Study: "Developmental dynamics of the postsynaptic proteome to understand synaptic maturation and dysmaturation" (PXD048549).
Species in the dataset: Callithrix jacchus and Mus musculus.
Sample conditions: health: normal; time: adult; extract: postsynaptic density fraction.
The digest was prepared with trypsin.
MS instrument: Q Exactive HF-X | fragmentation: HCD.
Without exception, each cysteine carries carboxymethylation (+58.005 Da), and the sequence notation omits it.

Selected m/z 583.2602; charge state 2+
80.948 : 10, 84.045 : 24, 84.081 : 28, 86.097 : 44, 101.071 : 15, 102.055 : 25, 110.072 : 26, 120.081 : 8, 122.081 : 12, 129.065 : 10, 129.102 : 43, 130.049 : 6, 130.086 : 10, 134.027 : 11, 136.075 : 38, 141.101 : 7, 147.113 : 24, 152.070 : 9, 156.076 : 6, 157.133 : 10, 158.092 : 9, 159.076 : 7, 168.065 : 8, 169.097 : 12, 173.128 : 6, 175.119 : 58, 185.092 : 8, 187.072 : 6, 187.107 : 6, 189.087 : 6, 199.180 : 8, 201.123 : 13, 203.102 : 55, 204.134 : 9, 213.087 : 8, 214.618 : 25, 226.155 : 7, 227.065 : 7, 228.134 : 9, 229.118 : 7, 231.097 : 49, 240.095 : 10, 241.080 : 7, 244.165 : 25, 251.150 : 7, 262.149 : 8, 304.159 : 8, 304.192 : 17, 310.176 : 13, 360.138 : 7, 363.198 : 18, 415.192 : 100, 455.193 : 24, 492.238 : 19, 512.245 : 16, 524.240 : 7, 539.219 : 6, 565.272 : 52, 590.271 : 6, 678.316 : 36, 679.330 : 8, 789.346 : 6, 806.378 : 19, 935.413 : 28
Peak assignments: y1 at 175.12; a2 at 203.10; b2 at 231.10; y5 at 678.32; y7 at 935.41; Imm-E at 102.06; Imm-E-18 at 84.05; y6 at 806.38; y4 at 492.24; y3 at 363.20; Imm-Q at 101.07; y1-17 at 158.09; y2 at 262.15; b2-18 at 213.09; b3 at 360.14; y6-17 at 789.35
Rank 1: TEEQWETSR
Assignment confidence: 99%
PTMs: none; Calculated mass: 1164.5047 Da; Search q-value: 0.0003; Source protein: Bassoon presynaptic cytomatrix protein (BSN, F6T4B8); Protein positions: 2547-2555